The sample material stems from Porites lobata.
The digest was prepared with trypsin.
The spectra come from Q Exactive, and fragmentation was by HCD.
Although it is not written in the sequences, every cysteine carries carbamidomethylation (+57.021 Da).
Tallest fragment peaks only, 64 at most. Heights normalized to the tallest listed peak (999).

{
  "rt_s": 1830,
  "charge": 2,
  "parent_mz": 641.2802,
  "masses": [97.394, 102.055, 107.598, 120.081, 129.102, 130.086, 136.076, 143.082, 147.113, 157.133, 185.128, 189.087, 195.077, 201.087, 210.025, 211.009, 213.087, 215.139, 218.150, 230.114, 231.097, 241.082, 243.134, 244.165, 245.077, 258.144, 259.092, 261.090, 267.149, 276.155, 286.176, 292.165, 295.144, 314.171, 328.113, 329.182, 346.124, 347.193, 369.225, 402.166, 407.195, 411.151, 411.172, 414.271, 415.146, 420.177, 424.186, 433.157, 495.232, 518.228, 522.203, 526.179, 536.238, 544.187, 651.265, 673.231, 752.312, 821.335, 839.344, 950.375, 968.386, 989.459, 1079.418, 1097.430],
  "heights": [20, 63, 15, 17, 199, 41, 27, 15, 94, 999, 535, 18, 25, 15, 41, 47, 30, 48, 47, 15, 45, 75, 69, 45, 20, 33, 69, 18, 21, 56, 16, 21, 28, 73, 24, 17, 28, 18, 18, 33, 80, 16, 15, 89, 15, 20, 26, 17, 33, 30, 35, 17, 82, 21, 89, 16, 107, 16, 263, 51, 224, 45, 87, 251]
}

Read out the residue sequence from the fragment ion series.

Given a precursor m/z of 641.2802 and a charge of 2+, the neutral mass equals 1280.546 Da.

y series from the C-terminal end, starting value H2O + H+ (19.018):
y1 147.113: +128.095 = K
y2 276.155: +129.042 = E
y3 407.195: +131.040 = M
y4 536.238: +129.043 = E
y5 651.265: +115.027 = D
y6 752.312: +101.047 = T
y7 839.344: +87.032 = S
y8 968.386: +129.042 = E
y9 1097.430: +129.044 = E
Beyond the last y ion, up to the whole peptide (MH+): 184.12 = a gap that may be A + L/I (this step gives no order)

b series, reading in from the N-terminus, initial value a proton (1.007):
b2 185.128: +184.121 = a gap that may be A + L/I (this step gives no order)
b3 314.171: +129.043 = E

Reading, N- to C-terminus: <gap 184.121>EESTDEMEK (unresolved stretches are given as masses).

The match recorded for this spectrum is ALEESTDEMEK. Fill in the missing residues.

AL accounts for the 184.121 gap (calc. 184.121).
Total: 1280.544 Da calculated, 1280.546 Da from the precursor.

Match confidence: confident
Peak assignments: 102.055 (Imm-E), 129.102 (y1-H2O), 130.086 (y1-NH3), 147.113 (y1), 157.133 (a2), 185.128 (b2), 189.087 (int(ST)), 215.139 (int(LE-CO)), 231.097 (int(EE-CO)), 241.082 (int(EE-H2O)), 243.134 (int(LE)), 245.077 (int(DE)), 258.144 (y2-H2O), 259.092 (int(EE)), 261.090 (int(EM)), 276.155 (y2), 286.176 (a3), 314.171 (b3), 328.113 (int(EES-H2O)), 346.124 (int(EES)), 407.195 (y3), 411.172 (y7-H2O^2), 420.177 (y7^2), 433.157 (int(ESTD)), 518.228 (y4-H2O), 536.238 (y4), 651.265 (y5), 752.312 (y6), 821.335 (y7-H2O), 839.344 (y7), 950.375 (y8-H2O), 968.386 (y8), 1079.418 (y9-H2O), 1097.430 (y9)